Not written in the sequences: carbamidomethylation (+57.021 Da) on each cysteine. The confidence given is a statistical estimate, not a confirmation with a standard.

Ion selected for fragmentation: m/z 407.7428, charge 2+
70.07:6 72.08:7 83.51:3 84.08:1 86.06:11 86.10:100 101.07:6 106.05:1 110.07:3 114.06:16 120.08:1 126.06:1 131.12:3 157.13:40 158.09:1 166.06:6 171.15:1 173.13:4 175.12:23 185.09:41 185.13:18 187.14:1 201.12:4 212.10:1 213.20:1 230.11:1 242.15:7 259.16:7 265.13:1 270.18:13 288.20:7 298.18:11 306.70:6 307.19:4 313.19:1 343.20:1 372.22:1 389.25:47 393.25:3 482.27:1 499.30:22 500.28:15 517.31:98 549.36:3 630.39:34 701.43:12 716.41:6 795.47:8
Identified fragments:
- y1, 175.12
- y2, 288.20
- y3, 389.25
- y4, 517.31
- y4++, 259.16
- y5, 630.39
- y6, 701.43
- b1, 114.06
- b2, 185.09
- b3, 298.18
- y1-NH3, 158.09
- y3-NH3, 372.22
- y4-H2O, 499.30
- y4-NH3, 500.28
- y5-H2O++, 306.70
- y5-NH3++, 307.19
- a1, 86.06
- a3, 270.18
- int(AL-CO), 157.13
- int(AL), 185.13
- int(QT-H2O), 212.10
- int(QT), 230.11
- int(LQ), 242.15
- int(ALQ), 313.19
- int(LQT), 343.20
- immonium L/I, 86.10
- immonium Q, 101.07
What it could be:
1. [Acetyl]-AALQTLR [very strong]
Modified residues: acetylation on the N-terminus; Molecular formula: C35H63N11O11; Monoisotopic mass: 813.4709 Da; Precursor mass error: +0.2 ppm; Share of listed intensity explained: 89%; Backbone bonds with an ion: 6 of 6; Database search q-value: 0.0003; Precursor neutral mass: 813.471 Da; Residues whose order the peaks leave open: none

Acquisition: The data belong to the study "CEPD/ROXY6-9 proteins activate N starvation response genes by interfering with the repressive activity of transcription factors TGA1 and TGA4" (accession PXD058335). The sample under study is from Arabidopsis thaliana. The sample was digested using trypsin. Tandem mass spectra were obtained on Q Exactive HF. Processing: isotope clusters collapsed and converted to charge 1; other peaks left as measured.